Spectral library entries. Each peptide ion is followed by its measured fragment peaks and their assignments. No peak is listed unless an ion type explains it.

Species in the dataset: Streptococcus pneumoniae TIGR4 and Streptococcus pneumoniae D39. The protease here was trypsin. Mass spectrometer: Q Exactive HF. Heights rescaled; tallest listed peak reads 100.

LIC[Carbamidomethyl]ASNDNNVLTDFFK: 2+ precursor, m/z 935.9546
133.044; 64 "immonium C(cam)"
199.181; 100 "a2"
204.080; 33 "internal C[Carbamidomethyl]A-CO"
227.173; 37 "b2"
232.075; 42 "internal C[Carbamidomethyl]A"
294.180; 35 "y2"
319.107; 27 "internal C[Carbamidomethyl]AS"
387.209; 51 "b3"
441.249; 30 "y3"
556.271; 26 "y4"
657.321; 58 "y5"
770.412; 91 "y6"
1413.684; 37 "y12"
Certainty: very strong, 99%

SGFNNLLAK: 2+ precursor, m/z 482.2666
86.097; 44 "immonium L/I"
120.081; 100 "immonium F"
129.103; 21 "y1-H2O"
130.088; 12 "y1-NH3"
145.061; 10 "b2"
147.112; 30 "y1"
200.137; 8 "y2-H2O"
218.148; 14 "y2"
229.090; 7 "internal NN"
331.233; 10 "y3"
672.403; 10 "y6"
Certainty: very strong, 99%

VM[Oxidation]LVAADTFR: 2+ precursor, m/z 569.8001
86.096; 65 "immonium L/I"
175.118; 41 "y1"
183.113; 21 "b2-CH4SO"
247.111; 100 "b2"
360.196; 53 "b3"
423.228; 50 "y3"
538.255; 26 "y4"
680.321; 87 "y6"
779.384; 44 "y7"
892.478; 61 "y8"
Certainty: very strong, 99%

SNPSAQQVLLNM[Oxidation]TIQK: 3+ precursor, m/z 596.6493
147.113; 33 "y1"
202.083; 100 "b2"
238.120; 55 "internal PSA-H2O"
256.128; 17 "internal PSA"
258.147; 45 "y2-NH3"
275.170; 34 "y2"
388.259; 29 "y3"
439.194; 21 "b5-H2O"
489.304; 42 "y4"
512.249; 80 "internal PSAQQ"
585.266; 24 "b6"
611.315; 52 "internal PSAQQV"
636.338; 25 "y5"
686.380; 45 "y6-CH4SO"
713.320; 32 "b7"
750.389; 96 "y6"
863.455; 77 "y7"
976.539; 67 "y8"
Certainty: very strong, 99%